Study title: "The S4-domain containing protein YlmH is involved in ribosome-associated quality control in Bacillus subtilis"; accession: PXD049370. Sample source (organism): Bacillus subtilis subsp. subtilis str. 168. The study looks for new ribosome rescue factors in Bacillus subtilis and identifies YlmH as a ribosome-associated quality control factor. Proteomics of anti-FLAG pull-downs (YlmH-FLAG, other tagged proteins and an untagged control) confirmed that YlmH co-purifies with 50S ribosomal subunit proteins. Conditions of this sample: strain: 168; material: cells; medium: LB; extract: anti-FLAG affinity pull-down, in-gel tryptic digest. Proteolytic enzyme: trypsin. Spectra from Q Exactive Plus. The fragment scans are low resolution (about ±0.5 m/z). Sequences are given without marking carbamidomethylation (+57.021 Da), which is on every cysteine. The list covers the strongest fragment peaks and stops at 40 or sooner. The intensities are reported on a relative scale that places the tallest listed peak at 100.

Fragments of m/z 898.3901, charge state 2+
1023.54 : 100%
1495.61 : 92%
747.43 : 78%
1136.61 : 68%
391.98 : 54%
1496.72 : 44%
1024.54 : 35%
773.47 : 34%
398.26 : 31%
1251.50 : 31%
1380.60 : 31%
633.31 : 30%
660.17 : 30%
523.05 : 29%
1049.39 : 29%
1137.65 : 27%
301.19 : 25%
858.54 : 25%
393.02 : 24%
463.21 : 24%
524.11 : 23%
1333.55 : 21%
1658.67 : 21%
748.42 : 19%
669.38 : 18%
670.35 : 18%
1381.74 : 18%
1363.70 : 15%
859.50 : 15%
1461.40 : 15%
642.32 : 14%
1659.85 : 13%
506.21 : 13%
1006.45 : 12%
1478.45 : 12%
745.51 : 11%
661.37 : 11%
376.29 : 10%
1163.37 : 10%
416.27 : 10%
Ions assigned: 463.21 y(3) +QCR, 633.31 y(5) +GI, 747.43 y(6) +N, 1023.54 y(8) +FE, 1136.61 y(9) +I, 1251.50 y(10) +D, 1380.60 y(11) +E, 1495.61 y(12) +D, 1658.67 y(13) +Y, 301.19 b(2) +HY, 416.27 b(3) +D, 660.17 b(5) +ED, 773.47 b(6) +I, 1049.39 b(8) +FE, 1163.37 b(9) +N, 1333.55 b(11) +GI, 1006.45 y(8)-NH3, 398.26 b(3)-H2O, 642.32 b(5)-H2O, 661.37 b(5) 13C, 1024.54 y(8) 13C, 1137.65 y(9) 13C, 1381.74 y(11) 13C, 1496.72 y(12) 13C, 1659.85 y(13) 13C
Match: HYDEDIFENGIQCR
Certainty: 99%
Other candidates: n/a
Modified residues: only the fixed ones; Elemental formula: C76H110N22O27S; Monoisotopic mass: 1794.7631 Da; Precursor error: +1.4 ppm; Intensity explained: 74%; Cleavages seen: 9 of 13; Protein: Uncharacterized N-acetyltransferase YvbK (yvbK, O32248); Protein positions: 133-146